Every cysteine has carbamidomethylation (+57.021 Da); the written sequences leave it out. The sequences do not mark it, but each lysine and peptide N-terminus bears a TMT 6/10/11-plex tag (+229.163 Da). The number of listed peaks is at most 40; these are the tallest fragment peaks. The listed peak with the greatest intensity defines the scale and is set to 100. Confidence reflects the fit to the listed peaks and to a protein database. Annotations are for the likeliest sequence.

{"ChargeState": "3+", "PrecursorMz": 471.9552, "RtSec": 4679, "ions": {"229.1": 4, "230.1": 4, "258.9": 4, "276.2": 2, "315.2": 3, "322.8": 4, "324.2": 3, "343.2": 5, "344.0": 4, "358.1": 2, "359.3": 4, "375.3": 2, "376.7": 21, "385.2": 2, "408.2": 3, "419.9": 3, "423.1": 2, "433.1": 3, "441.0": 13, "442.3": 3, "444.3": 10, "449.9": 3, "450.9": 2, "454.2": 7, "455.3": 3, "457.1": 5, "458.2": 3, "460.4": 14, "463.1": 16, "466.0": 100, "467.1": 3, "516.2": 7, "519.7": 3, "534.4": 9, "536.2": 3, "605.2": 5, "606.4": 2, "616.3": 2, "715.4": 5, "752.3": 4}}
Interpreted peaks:
y3 534.4
y7^2+ 536.2
b1 343.2
b2 442.3
b3 605.2
b4 752.3
b4^2+ 376.7
b5^2+ 441.0
a1 315.2
b6-H2O^2+ or y2-NH3 460.4
parent-H2O^3+ 466.0
b3 isotope 606.4
Interpretation: LVYFQGTK (confidence 0.98)
Chemical formula: C62[13C]8H110N12[15N]2O16
Theoretical neutral mass: 1412.8433 Da
Precursor error: +0.3 ppm
Share of listed intensity explained: 62%
Organism: Homo sapiens
Observed mass: 1412.844 Da
Stretches of unproven order: G6-K8

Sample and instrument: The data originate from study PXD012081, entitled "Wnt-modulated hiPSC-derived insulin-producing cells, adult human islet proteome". Organism of origin: Homo sapiens. Conditions of this sample: run type: fraction series; material: hiPSC-derived pancreatic endocrine cells and adult pancreatic islets (mixed in TMT pool); extract: basic pH reversed-phase peptide fraction. Digested with trypsin. The instrument in this experiment was Orbitrap Fusion; ions were fragmented by CID. Expect fragment mass errors of up to 0.5 m/z.